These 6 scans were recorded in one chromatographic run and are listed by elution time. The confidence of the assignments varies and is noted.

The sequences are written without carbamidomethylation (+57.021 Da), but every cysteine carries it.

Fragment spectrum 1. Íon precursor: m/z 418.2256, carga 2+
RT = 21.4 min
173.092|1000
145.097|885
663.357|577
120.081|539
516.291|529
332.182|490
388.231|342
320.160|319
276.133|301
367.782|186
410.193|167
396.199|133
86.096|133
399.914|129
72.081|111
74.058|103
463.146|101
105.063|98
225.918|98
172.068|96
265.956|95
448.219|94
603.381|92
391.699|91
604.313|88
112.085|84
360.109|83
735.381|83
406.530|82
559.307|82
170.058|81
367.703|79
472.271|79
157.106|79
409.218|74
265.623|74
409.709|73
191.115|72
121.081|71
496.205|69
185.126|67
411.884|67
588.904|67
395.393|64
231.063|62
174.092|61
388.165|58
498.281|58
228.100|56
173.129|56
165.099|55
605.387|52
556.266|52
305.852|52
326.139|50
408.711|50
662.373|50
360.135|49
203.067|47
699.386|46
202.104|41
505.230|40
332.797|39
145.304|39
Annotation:
| m/z | ion |
|---|---|
| 72.081 | V immonium |
| 120.081 | F immonium |
| 145.097 | a2 |
| 173.092 | b2 |
| 276.133 | FQ internal |
| 320.160 | b3 |
| 332.182 | y6++ |
| 367.703 | y7++ |
| 388.231 | y4 |
| 409.218 | p-H2O++ |
| 409.709 | p-NH3++ |
| 448.219 | b4 |
| 516.291 | y5 |
| 604.313 | b6 |
| 663.357 | y6 |
First choice: TAFQGVGR
Conf.: very likely

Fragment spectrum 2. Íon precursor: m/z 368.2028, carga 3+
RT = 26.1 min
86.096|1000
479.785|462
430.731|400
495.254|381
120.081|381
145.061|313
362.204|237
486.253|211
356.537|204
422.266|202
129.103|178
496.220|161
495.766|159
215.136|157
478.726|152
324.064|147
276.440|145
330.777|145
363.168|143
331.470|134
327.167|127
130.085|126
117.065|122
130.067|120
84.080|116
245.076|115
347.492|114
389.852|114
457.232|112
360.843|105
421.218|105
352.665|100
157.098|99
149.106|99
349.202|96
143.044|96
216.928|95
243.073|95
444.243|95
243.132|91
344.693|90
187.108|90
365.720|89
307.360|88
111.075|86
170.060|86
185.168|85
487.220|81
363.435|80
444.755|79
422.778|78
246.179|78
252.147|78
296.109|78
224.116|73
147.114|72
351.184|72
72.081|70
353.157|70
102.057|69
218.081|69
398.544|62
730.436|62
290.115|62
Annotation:
| m/z | ion |
|---|---|
| 72.081 | V immonium |
| 84.080 | K-NH3 immonium |
| 86.096 | L/I immonium |
| 129.103 | y1-H2O |
| 130.085 | y1-NH3 |
| 147.114 | y1 |
| 215.136 | a2 |
| 243.132 | b2 |
| 362.204 | p-H2O+++ |
| 430.731 | y7++ |
| 486.253 | y8-H2O++ |
| 495.254 | y8++ |
First choice: IEDEVEKLK
Conf.: likely

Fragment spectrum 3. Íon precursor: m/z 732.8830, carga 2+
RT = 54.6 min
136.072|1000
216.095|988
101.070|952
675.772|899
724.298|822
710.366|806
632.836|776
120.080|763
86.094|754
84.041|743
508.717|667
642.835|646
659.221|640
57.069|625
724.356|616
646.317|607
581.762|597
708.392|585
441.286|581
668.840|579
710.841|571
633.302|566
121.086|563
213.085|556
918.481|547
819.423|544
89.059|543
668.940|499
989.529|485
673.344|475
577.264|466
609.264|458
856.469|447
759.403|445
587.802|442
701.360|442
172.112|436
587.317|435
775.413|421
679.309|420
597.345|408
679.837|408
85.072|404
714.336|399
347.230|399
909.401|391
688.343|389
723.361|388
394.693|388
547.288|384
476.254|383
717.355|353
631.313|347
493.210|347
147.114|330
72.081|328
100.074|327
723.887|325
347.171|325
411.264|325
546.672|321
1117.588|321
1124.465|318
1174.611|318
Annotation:
| m/z | ion |
|---|---|
| 86.094 | L/I immonium |
| 101.070 | Q immonium |
| 120.080 | F immonium |
| 147.114 | y1 |
| 347.230 | y3 |
| 476.254 | b4 |
| 547.288 | b5 |
| 632.836 | y11++ |
| 723.887 | p-H2O++ |
| 918.481 | y8 |
| 989.529 | y9 |
| 1117.588 | y10 |
First choice: LSFQAQQDISSLK
Conf.: very likely

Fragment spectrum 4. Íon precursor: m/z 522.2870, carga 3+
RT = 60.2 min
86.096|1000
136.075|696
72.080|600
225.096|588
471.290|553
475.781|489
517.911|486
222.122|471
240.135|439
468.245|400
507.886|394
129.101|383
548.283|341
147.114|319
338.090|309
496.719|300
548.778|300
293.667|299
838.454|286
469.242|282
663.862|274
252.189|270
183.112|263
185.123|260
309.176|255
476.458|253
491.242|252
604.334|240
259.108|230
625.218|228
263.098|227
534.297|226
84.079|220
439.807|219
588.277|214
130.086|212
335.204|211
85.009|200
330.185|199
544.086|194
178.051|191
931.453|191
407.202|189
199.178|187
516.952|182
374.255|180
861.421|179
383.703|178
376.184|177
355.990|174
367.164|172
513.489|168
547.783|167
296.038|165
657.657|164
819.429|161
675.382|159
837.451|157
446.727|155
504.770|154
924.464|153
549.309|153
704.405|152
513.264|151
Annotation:
| m/z | ion |
|---|---|
| 84.079 | K-NH3 immonium |
| 86.096 | L/I immonium |
| 129.101 | y1-H2O |
| 130.086 | y1-NH3 |
| 147.114 | y1 |
| 222.122 | b2-H2O |
| 240.135 | b2 |
| 335.204 | b3-H2O |
| 376.184 | LDF internal |
| 468.245 | b4 |
| 471.290 | y4 |
| 475.781 | y9++ |
| 547.783 | b10++ |
| 549.309 | y10++ |
| 837.451 | y8 |
First choice: (-17.03)-QKLDFLAASHPNLK
Conf.: very likely

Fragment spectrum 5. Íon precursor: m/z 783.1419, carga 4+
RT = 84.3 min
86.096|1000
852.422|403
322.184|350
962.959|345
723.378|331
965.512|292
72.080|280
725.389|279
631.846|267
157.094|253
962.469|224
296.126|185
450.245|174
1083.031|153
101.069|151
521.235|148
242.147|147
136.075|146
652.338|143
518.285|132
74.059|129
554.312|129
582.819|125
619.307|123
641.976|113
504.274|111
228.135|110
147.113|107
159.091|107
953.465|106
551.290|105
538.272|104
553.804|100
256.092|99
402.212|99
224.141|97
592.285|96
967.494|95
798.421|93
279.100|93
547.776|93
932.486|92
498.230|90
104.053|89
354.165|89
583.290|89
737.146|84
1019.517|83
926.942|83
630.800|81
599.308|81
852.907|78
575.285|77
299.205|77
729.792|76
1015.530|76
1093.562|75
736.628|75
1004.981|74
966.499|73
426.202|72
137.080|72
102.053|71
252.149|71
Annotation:
| m/z | ion |
|---|---|
| 72.080 | V immonium |
| 74.059 | T immonium |
| 86.096 | L/I immonium |
| 101.069 | Q immonium |
| 104.053 | M immonium |
| 159.091 | W immonium |
| 228.135 | VAG internal |
| 242.147 | LQ internal |
| 322.184 | y2 |
| 450.245 | y3 |
| 518.285 | b9++ |
| 538.272 | y9-H2O++ |
| 551.290 | y4 |
| 553.804 | b10++ |
| 631.846 | b12++ |
| 641.976 | b18+++ |
| 652.338 | y5 |
| 723.378 | y6 |
| 852.422 | y7 |
| 926.942 | b17++ |
| 953.465 | b18-H2O++ |
| 962.469 | b18++ |
| 965.512 | y8 |
| 1083.031 | b20++ |
| 1093.562 | y9 |
First choice: KLEHLPSMVAGVWSDDSALQLEATTQFR
Conf.: very likely

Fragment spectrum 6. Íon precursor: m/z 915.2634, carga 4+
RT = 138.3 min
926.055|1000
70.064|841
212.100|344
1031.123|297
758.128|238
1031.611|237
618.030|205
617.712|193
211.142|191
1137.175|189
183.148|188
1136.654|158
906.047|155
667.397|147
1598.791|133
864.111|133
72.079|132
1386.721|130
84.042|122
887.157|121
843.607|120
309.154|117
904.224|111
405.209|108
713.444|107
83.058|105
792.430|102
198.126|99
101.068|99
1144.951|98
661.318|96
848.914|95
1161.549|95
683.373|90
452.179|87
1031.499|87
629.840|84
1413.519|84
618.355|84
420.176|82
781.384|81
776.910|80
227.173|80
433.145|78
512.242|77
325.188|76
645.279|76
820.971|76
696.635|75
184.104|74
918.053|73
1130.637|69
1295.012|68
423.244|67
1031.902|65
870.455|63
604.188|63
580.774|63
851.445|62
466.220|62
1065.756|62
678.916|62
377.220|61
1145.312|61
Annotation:
| m/z | ion |
|---|---|
| 70.064 | P immonium |
| 72.079 | V immonium |
| 227.173 | b2 |
| 309.154 | PNP internal |
| 325.188 | NPI internal |
| 617.712 | y17+++ |
| 683.373 | b6 |
| 713.444 | y13++ |
| 758.128 | y21+++ |
| 820.971 | y15++ |
| 851.445 | b7-H2O |
| 926.055 | y17++ |
| 1031.123 | y19++ |
| 1136.654 | y21++ |
| 1386.721 | b11 |
First choice: LLPLMDWLFQEPNPIPLNTALAQLGVVRPVFR
Conf.: toss-up

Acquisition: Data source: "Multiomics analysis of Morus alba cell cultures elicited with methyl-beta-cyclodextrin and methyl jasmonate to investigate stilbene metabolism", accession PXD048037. The analysed material came from Morus alba. Recorded for this sample: material: suspension culture cells; extract: total protein, phenol extraction, tryptic digest; treatment: control (unelicited); time: 72 h. The protease used was trypsin. Instrument: 6550 iFunnel Q-TOF LC/MS; fragmentation: CID.